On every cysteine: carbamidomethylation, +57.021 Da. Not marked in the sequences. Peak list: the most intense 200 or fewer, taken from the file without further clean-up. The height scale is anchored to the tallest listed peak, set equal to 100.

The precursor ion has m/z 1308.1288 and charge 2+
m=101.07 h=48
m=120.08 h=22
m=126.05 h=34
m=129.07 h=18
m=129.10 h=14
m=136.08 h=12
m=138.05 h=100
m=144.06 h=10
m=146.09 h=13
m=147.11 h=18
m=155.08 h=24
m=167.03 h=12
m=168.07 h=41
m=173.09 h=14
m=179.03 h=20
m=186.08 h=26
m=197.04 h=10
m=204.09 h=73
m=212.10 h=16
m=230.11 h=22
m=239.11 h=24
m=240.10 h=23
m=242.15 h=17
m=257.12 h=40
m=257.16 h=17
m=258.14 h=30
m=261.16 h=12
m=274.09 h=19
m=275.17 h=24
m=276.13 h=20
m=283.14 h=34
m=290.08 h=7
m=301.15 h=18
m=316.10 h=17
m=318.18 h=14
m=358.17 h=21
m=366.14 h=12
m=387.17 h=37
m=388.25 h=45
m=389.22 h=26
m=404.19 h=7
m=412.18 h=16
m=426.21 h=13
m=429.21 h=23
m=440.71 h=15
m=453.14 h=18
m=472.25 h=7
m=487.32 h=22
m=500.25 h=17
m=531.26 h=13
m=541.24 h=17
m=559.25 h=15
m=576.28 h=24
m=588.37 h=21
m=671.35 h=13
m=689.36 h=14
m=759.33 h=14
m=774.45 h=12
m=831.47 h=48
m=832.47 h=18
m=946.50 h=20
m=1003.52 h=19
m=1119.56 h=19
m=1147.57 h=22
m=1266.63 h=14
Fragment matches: 147.11 y1 +K, 275.17 y2 +Q, 388.25 y3 +L, 487.32 y4 +V, 588.37 y5 +T, 774.45 y6 +W, 831.47 y7 +G, 946.50 y8 +N(+0.98), 1003.52 y9 +G, 1147.57 y11 +GS, 173.09 b2 +AT, 301.15 b3 +Q, 429.21 b4 +Q, 576.28 b5 +F, 689.36 b6 +L, 129.10 y1-H2O, 257.16 y2-H2O, 258.14 y2-NH3, 155.08 b2-H2O, 283.14 b3-H2O, 412.18 b4-NH3, 559.25 b5-NH3, 671.35 b6-H2O, 358.17 int(TQQ), 389.22 int(QFL), 404.19 int(QQF), 453.14 int(YCE), 101.07 Imm-Q, 120.08 Imm-F, 136.08 Imm-Y, 832.47 y7 iso1
Rank 1: ATQQFLVYCEIDGSGN(+0.98)GWTVLQK
Confidence in the match: 0.99
Alternative assignments: none
Formula: C116H175N29O38S | Theoretical neutral mass: 2614.2374 Da | Error: +2.2 ppm | Share of listed intensity explained: 47% | Bonds covered: 15 of 22 | Precursor neutral mass: 2614.243 Da

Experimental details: Material from Rattus norvegicus was analysed. Sample conditions: method: nanoLC-MS/MS, data-dependent acquisition, label-free. The sample was digested using trypsin.